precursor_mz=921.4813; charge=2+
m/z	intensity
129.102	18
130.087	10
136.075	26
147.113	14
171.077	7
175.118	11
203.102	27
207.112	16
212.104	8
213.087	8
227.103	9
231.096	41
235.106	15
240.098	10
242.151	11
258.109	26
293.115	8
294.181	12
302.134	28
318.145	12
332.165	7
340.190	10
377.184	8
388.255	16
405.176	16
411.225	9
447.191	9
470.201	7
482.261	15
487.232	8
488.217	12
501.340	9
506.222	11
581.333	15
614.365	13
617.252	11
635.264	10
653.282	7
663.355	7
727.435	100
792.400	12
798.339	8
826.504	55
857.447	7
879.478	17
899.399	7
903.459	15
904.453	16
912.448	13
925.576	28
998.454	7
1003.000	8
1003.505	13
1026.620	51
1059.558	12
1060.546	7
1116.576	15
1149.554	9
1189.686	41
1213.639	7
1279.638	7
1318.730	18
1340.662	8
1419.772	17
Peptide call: TSSFTEYTVVPEIAAVK
Assignment confidence: 0.99
PTMs: none
Calculated mass: 1840.9458 Da
Protein: Alcohol dehydrogenase 6A (class V) (Adh6a, E9Q5Z6)
Residues: 144-160
Taxon: Mus musculus
Precursor neutral mass: 1840.948 Da
Marked peaks: 147.11 y1 | 388.26 y4 | 501.34 y5 | 727.44 y7 | 826.50 y8 | 925.58 y9 | 1026.62 y10 | 1189.69 y11 | 1318.73 y12 | 1419.77 y13 | 653.28 b6 | 129.10 y1-H2O | 130.09 y1-NH3 | 171.08 b2-H2O | 258.11 b3-H2O | 405.18 b4-H2O | 506.22 b5-H2O | 635.26 b6-H2O | 798.34 b7-H2O | 998.45 b9-H2O | 203.10 internal TE-CO | 207.11 internal SF-CO | 213.09 internal TE-H2O | 227.10 internal PE | 231.10 internal TE | 235.11 internal SF | 242.15 internal AAV | 293.12 internal EY | 340.19 internal PEI | 411.23 internal PEIA | 482.26 internal PEIAA | 581.33 internal PEIAAV | 136.08 imm Y

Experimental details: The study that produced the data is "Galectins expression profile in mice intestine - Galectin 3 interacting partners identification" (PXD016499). The sample was prepared from Mus musculus. Sample conditions: strain: C57BL/6; material: jejunum enterocytes. Digested with trypsin. The method of fragmentation was HCD.